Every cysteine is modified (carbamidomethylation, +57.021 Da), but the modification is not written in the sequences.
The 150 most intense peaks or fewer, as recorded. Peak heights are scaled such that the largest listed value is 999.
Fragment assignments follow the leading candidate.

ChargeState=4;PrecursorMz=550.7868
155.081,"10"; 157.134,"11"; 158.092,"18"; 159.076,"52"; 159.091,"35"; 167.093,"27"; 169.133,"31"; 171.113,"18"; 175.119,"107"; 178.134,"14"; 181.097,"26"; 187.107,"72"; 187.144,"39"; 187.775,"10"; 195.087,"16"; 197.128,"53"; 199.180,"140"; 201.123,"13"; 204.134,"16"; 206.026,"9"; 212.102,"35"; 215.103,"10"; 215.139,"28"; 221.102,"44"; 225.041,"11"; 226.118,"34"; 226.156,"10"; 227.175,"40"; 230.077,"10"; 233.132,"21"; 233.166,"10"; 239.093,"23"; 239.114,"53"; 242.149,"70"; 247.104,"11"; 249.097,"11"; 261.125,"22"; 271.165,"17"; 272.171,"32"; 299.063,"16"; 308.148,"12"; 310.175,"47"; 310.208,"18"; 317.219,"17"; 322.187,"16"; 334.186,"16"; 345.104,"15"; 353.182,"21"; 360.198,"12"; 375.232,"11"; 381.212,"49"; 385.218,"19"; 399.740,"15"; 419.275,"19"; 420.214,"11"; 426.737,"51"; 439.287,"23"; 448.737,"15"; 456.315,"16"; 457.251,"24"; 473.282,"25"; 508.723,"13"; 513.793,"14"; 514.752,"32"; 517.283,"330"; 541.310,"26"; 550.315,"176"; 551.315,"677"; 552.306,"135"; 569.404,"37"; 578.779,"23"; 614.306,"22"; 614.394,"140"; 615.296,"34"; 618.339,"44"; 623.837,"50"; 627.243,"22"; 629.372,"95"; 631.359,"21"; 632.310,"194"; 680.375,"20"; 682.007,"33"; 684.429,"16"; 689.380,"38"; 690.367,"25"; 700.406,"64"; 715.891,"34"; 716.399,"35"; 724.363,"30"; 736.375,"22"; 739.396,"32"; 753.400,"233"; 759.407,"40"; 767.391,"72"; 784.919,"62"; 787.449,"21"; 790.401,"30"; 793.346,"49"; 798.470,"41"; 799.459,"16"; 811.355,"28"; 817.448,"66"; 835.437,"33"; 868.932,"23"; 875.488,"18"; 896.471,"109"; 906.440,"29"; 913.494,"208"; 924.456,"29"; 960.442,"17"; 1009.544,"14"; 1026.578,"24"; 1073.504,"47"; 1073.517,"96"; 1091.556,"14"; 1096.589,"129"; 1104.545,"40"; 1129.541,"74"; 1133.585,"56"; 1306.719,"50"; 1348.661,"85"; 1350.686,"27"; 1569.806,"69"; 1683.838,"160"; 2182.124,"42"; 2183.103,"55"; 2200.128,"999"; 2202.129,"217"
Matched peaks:
y1 175.119
y4 517.283
y5 632.310
y9 1104.545
y11 1348.661
y12^2 724.363
y17^3 682.007
b3 385.218
b4^2 271.165
b6 753.400
b7^2 426.737
b9 1096.589
b11 1306.719
b13^2 784.919
b14 1683.838
y1-17 158.092
y5-18 614.306
y5-17^2 308.148
b6-17 736.375
b7-17 835.437
p 2200.128
Best match: RLDRPDVPFPLFDN(deam)GRER
Confidence: 0.99
Elemental formula: C97H150N30O29 | Theoretical neutral mass: 2199.1185 Da | Share of listed intensity explained: 36% | Measured neutral mass: 2199.118 Da | Stretches of unproven order: L2-D3, P5-D6, P8-F9, P10-L11, F12-D13, G15-E17

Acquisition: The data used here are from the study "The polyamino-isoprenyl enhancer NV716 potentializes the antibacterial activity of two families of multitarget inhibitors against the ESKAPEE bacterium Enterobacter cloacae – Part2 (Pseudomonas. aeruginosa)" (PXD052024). The sample comes from Pseudomonas aeruginosa BWHPSA046. The proteins had been digested by trypsin. The mass spectrometer used for acquisition was Q Exactive Plus. These are deconvoluted peaks, so an ion of higher charge, the precursor included, can appear at its 1+ m/z.